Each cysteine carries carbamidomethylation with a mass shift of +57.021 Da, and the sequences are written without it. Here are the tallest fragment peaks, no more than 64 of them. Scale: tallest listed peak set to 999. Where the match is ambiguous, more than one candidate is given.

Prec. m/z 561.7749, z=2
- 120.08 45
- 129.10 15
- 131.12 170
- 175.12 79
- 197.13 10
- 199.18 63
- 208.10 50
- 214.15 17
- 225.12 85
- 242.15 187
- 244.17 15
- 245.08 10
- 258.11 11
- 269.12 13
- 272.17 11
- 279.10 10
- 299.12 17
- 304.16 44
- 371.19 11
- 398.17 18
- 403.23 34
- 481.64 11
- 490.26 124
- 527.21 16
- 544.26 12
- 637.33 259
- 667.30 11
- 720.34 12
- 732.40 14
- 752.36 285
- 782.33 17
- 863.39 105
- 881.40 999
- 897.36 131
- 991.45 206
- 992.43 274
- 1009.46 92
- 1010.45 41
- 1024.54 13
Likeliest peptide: LQEDFSVER
Estimated probability: 55%
Runners-up: IQEDFSVER (45%)
Peak assignments (first sequence):
- 120.08 45 imm. F
- 129.10 15 ?
- 131.12 170 ?
- 175.12 79 y1
- 197.13 10 ?
- 199.18 63 ?
- 208.10 50 ?
- 214.15 17 a2
- 225.12 85 b2-NH3
- 242.15 187 b2
- 244.17 15 ?
- 245.08 10 int(ED)
- 258.11 11 ?
- 269.12 13 ?
- 272.17 11 ?
- 279.10 10 ?
- 299.12 17 ?
- 304.16 44 y2
- 371.19 11 b3
- 398.17 18 ?
- 403.23 34 y3
- 481.64 11 ?
- 490.26 124 y4
- 527.21 16 ?
- 544.26 12 ?
- 637.33 259 y5
- 667.30 11 ?
- 720.34 12 ?
- 732.40 14 ?
- 752.36 285 y6
- 782.33 17 ?
- 863.39 105 y7-H2O
- 881.40 999 y7
- 897.36 131 ?
- 991.45 206 y8-H2O
- 992.43 274 y8-NH3
- 1009.46 92 y8
- 1010.45 41 ?
- 1024.54 13 ?

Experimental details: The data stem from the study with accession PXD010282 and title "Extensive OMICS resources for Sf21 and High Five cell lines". Species listed for the study: Spodoptera frugiperda and Trichoplusia ni. The sample: strain: High Five; material: cells; extract: tryptic peptides, high pH reversed-phase prefractionated; method: MaxQuant Andromeda peak list, HCD FTMS. The peptides result from digestion with trypsin. Note that fragments of known charge are reported as if singly charged.